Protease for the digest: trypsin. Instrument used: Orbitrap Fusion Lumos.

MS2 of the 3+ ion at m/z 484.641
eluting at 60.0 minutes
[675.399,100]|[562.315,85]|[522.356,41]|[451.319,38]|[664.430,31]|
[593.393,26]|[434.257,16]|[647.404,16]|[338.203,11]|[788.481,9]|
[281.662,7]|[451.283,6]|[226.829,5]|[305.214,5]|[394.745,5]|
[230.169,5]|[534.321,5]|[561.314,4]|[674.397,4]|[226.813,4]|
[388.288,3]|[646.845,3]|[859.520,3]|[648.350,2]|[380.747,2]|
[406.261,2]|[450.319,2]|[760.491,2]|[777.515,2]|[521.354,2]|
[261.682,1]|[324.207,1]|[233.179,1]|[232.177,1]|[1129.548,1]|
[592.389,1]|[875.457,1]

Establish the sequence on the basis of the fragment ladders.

Precursor at m/z 484.641 and 3+, hence neutral mass 1450.901 Da.

In the y series, reading runs from the C-terminus and begins at water plus a proton (19.018):
y1 451.319: +432.301 = K(+304.21)
y2 522.356: +71.037 = A
y3 593.393: +71.037 = A
y4 664.430: +71.037 = A
y5 777.515: +113.085 = L/I
Mass difference, last y ion to MH+: 674.39 = an unassigned stretch

Start at 1.007 (a proton) and follow the b series from the N-terminus:
b1 434.257: +433.250 = E with the terminal +304.21
b2 562.315: +128.058 = Q
b3 675.399: +113.084 = L/I
b4 788.481: +113.082 = L/I
b5 859.520: +71.039 = A
Difference between MH+ less water and the last b ion: 574.38 = an unassigned stretch

Match: (tmtpro)-EQLIAAAK(tmtpro), calculated mass 1450.900 Da. Note that the steps do not separate L from I.

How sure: 99%
Identified fragments: 261.682 y2^2, 305.214 whole tag, 324.207 y4-NH3^2, 380.747 y5-NH3^2, 406.261 a1, 434.257 b1, 451.319 y1, 522.356 y2, 534.321 a2, 562.315 b2, 593.393 y3, 647.404 a3, 664.430 y4, 675.399 b3, 760.491 y5-NH3, 777.515 y5, 788.481 b4, 859.520 b5